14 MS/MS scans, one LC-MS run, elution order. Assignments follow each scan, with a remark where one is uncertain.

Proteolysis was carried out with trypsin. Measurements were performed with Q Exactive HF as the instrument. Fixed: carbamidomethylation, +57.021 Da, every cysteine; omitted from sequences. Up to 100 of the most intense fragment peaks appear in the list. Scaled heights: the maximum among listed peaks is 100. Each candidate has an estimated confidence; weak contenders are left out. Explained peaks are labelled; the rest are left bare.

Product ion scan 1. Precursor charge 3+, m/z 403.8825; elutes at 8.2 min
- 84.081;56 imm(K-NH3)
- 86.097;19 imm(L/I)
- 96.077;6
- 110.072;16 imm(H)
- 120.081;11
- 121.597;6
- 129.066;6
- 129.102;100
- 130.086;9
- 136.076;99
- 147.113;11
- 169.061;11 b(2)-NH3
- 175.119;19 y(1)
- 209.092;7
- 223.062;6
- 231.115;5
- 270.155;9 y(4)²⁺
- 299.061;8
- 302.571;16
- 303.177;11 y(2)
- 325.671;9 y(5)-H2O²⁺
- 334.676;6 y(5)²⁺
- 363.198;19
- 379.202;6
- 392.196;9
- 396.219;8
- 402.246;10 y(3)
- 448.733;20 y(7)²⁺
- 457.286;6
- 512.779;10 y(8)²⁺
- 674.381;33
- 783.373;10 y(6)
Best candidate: GQKIDEHVQR
ID confidence: near certain
Elemental formula: C50H84N18O17
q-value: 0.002

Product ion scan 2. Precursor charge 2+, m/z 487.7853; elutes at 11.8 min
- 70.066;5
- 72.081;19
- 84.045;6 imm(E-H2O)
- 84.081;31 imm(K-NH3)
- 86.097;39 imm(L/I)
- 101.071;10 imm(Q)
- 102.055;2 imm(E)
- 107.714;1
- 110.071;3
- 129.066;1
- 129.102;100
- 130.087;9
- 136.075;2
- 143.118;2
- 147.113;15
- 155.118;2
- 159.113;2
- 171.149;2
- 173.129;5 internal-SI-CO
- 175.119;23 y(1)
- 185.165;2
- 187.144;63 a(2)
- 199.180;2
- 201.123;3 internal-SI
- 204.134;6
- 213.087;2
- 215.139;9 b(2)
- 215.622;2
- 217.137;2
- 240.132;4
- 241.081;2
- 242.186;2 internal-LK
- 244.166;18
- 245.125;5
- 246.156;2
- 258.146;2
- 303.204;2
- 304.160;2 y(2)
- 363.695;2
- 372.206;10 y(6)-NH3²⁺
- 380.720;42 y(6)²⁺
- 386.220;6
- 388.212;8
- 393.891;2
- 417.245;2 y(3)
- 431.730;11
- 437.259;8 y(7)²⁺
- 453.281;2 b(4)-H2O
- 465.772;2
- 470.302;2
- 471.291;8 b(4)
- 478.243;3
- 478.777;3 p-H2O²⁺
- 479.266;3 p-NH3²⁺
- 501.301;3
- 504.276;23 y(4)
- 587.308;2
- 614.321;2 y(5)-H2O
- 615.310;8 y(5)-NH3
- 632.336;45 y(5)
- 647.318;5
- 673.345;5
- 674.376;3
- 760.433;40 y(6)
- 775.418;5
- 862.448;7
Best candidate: TLKQSIER
ID confidence: near certain
Elemental formula: C41H75N13O14
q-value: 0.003

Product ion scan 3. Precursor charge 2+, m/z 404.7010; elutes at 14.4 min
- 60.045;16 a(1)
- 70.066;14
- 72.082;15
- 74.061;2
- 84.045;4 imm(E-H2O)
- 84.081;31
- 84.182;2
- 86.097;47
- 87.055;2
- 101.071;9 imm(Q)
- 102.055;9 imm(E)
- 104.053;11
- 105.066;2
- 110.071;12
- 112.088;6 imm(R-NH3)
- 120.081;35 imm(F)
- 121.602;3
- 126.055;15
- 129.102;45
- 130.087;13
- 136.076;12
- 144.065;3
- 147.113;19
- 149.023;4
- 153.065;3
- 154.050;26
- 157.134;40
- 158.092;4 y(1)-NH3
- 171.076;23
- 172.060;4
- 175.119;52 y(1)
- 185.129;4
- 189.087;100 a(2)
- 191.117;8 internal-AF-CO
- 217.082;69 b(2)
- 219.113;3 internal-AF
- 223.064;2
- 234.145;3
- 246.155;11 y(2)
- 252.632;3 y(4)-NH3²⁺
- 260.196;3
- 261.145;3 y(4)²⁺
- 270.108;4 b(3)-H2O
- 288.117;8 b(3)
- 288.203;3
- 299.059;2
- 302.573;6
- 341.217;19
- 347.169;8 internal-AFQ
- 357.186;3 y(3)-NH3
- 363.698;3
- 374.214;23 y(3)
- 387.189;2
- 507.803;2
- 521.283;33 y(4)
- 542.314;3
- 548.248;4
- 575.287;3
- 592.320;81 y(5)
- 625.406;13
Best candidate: SEAFQAR
ID confidence: likely

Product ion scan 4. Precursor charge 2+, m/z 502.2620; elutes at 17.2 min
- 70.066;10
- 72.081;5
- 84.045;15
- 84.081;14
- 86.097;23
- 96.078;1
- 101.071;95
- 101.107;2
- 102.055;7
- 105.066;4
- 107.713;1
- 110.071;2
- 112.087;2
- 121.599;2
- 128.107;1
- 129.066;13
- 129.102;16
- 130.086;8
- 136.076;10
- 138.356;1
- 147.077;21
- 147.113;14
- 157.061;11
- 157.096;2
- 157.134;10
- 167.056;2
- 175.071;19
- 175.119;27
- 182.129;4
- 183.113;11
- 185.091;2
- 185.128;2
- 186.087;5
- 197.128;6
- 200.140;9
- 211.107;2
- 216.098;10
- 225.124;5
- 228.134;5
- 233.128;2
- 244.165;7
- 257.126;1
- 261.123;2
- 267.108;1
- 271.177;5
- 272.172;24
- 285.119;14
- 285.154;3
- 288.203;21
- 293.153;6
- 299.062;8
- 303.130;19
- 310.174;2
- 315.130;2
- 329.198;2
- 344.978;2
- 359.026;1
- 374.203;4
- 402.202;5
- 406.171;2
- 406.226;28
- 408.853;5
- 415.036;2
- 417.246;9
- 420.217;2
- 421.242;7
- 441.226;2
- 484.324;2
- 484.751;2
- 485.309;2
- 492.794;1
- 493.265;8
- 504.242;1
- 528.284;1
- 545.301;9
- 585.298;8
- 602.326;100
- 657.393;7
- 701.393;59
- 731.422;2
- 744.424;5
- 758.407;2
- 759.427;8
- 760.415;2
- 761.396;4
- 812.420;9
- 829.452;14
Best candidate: no reliable match

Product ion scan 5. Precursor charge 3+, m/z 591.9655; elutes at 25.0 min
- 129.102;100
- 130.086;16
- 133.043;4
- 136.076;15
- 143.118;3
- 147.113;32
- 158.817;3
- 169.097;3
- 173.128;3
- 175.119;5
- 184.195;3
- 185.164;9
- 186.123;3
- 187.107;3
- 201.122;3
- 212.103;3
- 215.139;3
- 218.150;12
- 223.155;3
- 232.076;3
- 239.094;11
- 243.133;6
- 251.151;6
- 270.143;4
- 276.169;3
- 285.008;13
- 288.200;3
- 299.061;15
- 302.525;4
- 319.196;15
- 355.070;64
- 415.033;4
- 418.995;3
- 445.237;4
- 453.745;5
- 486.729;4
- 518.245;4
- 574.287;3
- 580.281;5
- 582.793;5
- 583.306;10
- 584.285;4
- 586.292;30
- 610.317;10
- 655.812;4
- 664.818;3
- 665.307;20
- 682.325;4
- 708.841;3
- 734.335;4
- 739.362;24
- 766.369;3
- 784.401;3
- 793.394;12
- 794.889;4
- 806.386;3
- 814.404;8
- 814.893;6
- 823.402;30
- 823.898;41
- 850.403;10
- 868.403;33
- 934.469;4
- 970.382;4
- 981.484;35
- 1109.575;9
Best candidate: unassigned

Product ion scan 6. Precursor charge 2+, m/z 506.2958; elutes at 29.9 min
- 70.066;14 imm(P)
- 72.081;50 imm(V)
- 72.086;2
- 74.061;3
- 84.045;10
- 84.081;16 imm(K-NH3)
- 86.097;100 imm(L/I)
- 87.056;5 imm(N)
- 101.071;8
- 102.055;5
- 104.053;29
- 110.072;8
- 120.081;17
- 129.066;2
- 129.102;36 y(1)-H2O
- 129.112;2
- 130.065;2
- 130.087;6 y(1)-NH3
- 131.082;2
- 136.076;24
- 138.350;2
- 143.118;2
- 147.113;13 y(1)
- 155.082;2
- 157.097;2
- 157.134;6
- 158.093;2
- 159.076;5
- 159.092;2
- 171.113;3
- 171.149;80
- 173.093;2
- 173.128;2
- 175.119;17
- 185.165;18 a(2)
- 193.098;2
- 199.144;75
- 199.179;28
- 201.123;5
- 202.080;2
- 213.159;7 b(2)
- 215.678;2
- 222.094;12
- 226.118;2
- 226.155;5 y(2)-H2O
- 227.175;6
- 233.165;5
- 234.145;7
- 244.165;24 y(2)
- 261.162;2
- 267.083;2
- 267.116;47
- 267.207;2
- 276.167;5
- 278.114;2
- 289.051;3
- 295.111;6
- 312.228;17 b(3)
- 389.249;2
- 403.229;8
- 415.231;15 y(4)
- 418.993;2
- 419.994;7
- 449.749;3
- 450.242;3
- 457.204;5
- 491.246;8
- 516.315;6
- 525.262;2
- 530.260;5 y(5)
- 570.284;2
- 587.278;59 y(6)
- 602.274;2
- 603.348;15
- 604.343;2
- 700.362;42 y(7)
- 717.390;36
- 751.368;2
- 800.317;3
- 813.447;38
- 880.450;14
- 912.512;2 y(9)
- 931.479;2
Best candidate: VIVLGDGNPK
ID confidence: near certain
Elemental formula: C45H78N12O14
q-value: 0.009
Apparently also in the isolation window: MYNSLVER (2+), giving 175.119 -> y(1); 295.111 -> b(2); 403.229 -> y(3); 516.315 -> y(4); 603.348 -> y(5); 717.390 -> y(6); 880.450 -> y(7)

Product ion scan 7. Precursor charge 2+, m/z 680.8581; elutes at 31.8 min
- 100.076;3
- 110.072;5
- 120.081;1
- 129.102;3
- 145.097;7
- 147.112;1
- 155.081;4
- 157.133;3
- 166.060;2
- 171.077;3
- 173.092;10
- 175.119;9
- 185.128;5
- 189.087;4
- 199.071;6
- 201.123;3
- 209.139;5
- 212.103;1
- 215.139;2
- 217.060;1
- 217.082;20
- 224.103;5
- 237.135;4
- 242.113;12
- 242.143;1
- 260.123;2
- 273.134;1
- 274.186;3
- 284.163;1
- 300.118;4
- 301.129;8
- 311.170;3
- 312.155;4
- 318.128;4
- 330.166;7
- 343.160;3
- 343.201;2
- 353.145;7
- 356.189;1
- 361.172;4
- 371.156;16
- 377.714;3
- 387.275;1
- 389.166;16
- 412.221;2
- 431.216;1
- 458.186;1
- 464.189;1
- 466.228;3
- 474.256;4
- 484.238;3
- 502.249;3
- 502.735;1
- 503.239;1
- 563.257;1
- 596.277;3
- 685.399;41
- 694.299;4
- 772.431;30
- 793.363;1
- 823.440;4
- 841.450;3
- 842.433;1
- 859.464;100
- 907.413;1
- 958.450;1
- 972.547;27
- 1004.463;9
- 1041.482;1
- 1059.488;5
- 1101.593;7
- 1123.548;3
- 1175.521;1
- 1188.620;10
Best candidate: unidentified

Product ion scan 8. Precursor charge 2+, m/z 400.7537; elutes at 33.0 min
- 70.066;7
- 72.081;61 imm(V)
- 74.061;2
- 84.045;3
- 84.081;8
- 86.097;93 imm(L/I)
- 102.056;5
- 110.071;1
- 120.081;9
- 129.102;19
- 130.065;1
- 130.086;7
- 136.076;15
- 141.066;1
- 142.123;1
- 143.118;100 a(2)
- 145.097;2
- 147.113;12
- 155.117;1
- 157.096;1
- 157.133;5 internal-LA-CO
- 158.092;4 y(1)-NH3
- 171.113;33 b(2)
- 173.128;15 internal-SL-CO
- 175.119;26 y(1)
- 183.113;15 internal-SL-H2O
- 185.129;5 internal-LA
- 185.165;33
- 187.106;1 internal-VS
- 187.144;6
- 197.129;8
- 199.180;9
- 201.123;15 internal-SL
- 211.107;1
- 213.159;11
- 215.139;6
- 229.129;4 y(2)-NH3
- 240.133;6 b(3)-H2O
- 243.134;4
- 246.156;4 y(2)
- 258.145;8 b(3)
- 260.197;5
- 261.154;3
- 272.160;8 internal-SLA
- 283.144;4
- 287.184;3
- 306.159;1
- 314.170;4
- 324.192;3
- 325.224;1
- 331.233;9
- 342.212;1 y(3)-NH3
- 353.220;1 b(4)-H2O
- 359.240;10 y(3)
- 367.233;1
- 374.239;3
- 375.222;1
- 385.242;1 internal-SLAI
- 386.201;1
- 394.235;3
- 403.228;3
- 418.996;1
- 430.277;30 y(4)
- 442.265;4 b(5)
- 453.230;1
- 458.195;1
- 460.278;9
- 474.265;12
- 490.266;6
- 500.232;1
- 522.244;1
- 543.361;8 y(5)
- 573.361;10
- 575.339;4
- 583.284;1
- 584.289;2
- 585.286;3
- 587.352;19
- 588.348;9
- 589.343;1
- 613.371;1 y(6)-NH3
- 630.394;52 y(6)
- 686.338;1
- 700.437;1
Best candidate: AVSLAIAR
ID confidence: very likely
Elemental formula: C35H65N11O10
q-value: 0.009

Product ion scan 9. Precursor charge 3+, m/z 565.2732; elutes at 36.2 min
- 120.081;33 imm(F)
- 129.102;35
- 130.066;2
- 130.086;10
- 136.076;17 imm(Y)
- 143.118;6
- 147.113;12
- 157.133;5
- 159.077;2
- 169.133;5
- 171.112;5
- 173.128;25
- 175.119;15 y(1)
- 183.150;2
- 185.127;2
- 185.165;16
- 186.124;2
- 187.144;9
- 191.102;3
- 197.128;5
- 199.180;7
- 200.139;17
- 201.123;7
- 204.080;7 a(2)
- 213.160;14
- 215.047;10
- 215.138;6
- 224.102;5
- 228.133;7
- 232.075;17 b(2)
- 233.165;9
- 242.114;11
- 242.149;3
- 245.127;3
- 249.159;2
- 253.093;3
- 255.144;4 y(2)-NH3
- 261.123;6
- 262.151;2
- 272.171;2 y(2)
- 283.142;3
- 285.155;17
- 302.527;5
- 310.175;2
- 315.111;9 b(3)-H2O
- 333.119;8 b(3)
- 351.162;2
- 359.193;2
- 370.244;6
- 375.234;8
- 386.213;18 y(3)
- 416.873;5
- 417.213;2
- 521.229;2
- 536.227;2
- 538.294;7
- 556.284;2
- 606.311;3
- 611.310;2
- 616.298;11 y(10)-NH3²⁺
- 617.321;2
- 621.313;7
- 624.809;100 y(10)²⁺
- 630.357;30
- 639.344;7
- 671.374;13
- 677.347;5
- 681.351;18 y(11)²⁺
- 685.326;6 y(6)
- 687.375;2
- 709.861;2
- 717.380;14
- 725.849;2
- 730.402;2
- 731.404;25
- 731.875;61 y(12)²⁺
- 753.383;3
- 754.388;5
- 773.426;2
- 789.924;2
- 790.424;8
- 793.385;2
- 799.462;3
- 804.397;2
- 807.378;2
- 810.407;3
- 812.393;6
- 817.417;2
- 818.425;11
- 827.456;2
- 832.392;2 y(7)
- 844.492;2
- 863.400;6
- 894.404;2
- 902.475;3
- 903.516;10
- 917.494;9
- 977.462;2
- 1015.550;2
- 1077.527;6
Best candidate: ACTIPYRFPSDNPR
ID confidence: very likely
Elemental formula: C74H112N22O22S
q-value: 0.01

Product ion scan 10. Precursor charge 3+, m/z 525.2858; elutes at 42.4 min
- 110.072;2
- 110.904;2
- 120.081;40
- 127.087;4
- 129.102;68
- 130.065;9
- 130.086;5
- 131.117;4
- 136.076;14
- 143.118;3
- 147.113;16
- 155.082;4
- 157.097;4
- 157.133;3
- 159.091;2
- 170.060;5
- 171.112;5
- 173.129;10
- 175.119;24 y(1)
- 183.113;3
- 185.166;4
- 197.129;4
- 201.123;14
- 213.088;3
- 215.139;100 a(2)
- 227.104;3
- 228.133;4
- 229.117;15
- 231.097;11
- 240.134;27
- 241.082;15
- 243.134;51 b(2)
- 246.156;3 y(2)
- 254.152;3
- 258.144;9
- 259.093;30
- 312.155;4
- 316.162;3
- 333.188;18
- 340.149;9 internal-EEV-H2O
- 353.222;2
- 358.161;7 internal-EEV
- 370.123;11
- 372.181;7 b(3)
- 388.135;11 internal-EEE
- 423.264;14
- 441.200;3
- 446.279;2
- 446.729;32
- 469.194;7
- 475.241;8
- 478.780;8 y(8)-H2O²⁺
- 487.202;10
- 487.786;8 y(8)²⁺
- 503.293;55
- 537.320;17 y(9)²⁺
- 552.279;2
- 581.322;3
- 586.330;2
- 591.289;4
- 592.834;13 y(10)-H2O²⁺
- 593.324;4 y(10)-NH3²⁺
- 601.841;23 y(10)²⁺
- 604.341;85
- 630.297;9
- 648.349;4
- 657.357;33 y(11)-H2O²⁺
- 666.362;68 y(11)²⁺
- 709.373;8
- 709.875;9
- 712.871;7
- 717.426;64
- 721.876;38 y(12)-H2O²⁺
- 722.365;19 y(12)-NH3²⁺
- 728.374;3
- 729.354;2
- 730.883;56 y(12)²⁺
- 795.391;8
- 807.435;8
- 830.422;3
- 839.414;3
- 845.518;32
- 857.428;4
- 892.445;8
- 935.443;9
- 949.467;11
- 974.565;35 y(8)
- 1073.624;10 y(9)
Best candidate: LEEEVIAMKERAR
ID confidence: likely

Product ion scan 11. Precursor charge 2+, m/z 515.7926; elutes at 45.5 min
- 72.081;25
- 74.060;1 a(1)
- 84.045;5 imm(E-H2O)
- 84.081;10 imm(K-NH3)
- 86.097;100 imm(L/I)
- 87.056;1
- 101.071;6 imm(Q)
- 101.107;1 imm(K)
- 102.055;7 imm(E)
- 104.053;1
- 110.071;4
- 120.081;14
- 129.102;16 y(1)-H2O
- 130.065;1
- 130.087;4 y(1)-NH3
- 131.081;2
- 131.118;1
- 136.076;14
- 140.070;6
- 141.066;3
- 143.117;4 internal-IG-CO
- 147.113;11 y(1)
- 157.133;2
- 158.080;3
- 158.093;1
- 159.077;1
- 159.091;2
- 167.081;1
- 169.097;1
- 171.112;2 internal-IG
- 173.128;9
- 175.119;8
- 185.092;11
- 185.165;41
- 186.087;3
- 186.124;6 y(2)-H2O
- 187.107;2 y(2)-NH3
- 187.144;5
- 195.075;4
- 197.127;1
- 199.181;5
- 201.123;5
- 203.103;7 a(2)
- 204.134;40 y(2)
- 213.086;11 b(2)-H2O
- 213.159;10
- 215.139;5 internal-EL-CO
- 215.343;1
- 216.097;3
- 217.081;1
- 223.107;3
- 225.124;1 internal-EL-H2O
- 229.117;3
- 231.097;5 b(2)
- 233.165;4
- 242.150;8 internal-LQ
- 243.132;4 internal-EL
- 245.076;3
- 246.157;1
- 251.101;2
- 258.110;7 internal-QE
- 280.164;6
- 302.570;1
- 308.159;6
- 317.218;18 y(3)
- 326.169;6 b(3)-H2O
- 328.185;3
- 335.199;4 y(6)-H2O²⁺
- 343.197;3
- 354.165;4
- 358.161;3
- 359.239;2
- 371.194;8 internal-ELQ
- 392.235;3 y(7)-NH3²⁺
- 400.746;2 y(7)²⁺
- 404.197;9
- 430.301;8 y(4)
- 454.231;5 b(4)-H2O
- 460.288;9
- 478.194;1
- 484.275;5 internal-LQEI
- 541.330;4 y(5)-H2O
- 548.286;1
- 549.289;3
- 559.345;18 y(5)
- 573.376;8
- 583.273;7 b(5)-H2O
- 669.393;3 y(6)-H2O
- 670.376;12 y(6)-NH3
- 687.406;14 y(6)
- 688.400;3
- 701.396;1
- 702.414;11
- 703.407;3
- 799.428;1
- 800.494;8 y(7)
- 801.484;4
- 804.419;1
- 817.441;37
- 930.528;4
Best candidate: TELQEIIGK
ID confidence: toss-up
Lower-ranked matches: TELQELIGK (toss-up)
Leucine and isoleucine cannot be told apart here.

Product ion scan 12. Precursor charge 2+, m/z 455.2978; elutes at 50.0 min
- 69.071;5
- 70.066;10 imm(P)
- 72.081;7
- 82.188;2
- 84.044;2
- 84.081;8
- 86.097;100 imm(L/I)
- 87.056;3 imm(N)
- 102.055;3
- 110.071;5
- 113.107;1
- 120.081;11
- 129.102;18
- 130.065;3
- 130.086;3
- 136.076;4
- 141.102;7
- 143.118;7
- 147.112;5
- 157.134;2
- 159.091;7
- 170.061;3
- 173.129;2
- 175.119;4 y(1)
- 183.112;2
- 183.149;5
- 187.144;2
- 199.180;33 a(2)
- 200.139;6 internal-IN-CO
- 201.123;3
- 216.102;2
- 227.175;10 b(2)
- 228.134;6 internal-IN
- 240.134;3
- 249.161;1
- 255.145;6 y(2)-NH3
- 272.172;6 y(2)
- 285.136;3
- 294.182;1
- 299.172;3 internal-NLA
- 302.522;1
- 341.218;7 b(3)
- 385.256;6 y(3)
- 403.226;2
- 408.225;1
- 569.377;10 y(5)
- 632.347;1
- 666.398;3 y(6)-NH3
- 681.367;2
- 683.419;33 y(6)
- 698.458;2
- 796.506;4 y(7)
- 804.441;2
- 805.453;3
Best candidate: LINLALPR
ID confidence: toss-up
Lower-ranked matches: ILNLALPR (toss-up)
Leucine and isoleucine cannot be told apart here.

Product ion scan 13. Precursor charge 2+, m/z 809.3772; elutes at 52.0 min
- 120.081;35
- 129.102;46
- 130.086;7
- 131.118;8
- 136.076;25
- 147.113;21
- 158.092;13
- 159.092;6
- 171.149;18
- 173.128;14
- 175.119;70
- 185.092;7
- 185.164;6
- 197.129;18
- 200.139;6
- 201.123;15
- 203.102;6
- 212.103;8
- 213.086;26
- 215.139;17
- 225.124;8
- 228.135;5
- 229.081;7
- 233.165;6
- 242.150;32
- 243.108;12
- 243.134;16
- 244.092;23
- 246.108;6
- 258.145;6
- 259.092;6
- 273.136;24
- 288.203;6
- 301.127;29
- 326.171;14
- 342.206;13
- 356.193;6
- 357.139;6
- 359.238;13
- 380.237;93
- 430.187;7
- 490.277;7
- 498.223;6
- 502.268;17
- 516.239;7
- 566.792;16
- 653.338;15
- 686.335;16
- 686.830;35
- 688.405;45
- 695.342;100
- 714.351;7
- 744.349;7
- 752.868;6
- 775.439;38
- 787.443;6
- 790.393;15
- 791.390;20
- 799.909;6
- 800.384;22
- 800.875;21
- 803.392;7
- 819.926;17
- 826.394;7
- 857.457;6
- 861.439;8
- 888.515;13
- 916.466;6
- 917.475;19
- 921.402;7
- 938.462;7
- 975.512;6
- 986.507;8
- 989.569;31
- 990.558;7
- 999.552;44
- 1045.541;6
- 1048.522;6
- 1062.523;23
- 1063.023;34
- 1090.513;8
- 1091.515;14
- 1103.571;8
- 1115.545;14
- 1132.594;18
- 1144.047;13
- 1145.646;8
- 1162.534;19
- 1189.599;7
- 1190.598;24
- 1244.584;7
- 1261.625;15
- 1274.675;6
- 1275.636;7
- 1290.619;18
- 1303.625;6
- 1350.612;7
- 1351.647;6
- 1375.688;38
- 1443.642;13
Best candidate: no reliable match

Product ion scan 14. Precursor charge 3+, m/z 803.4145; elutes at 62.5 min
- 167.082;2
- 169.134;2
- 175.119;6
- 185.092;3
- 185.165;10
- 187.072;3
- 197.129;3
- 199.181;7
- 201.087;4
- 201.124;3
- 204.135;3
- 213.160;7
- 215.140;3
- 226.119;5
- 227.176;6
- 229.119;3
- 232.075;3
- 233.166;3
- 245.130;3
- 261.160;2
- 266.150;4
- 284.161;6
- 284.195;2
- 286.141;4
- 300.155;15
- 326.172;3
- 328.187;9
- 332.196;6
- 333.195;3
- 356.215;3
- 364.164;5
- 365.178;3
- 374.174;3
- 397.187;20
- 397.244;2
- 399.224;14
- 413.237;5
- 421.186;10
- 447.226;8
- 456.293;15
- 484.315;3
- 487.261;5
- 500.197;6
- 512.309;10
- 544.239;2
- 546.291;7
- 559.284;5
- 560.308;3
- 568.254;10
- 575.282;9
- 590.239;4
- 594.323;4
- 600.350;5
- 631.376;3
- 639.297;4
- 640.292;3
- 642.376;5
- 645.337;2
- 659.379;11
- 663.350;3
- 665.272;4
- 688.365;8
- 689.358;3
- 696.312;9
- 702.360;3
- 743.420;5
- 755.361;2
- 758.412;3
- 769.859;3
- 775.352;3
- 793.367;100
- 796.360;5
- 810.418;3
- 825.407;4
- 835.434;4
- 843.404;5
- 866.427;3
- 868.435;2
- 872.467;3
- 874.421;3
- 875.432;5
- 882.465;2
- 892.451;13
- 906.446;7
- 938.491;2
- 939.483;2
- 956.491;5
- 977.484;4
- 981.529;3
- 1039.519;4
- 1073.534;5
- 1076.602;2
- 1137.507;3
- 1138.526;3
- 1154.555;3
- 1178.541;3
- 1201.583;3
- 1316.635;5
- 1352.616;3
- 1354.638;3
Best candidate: no peptide assigned